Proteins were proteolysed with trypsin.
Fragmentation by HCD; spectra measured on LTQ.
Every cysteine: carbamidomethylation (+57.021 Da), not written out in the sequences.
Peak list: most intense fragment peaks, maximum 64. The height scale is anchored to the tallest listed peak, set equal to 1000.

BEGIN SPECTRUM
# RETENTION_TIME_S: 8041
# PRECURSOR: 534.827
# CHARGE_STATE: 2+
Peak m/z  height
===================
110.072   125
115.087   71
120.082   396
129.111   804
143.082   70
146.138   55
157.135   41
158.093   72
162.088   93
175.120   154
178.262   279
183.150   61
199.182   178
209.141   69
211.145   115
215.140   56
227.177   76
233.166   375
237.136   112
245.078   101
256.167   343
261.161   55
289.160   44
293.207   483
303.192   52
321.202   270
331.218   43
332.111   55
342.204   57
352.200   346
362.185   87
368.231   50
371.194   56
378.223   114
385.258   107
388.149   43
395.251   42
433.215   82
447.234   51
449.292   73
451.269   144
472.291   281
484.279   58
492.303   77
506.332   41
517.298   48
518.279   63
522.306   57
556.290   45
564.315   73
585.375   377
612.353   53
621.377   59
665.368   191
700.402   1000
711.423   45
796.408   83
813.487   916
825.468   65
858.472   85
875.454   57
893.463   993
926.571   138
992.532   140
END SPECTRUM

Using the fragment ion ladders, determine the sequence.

Precursor: m/z 534.827; charge: 2+; neutral mass: 1067.639 Da.

y ladder, starting at 19.018 for water plus a proton, read from the C-terminus:
y1 175.120: +156.102 = R
y3 385.258: +210.138 = a mass that would fit L/I + P
y4 472.291: +87.033 = S
y5 585.375: +113.084 = L/I
y6 700.402: +115.027 = D
y7 813.487: +113.085 = L/I
y8 926.571: +113.084 = L/I
From the final y ion to the whole peptide (MH+): 142.08 = tentatively A + A

b series, N-terminal residue first, counted from a proton (1.007):
b2 143.082: +142.075 = tentatively A + A
b3 256.167: +113.085 = L/I
b5 484.279: +228.112 = a mass that would fit D + L/I, or E + V, or M + P

What the steps support is {142.075}LLDLS{210.138}R; they leave the rest open. Mass does not tell L from I, so L stands for either.

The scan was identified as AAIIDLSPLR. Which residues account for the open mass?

AA accounts for the 142.075 gap (calc. 142.074).
PL accounts for the 210.138 gap (calc. 210.137).
Peptide mass: 1067.634 Da (calculated).

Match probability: 99%
Fragment ions: 115.087 -> a2, 143.082 -> b2, 158.093 -> y1-NH3, 175.120 -> y1, 256.167 -> b3, 342.204 -> IID internal, 368.231 -> y3-NH3, 385.258 -> y3, 472.291 -> y4, 484.279 -> b5, 585.375 -> y5, 700.402 -> y6, 813.487 -> y7, 926.571 -> y8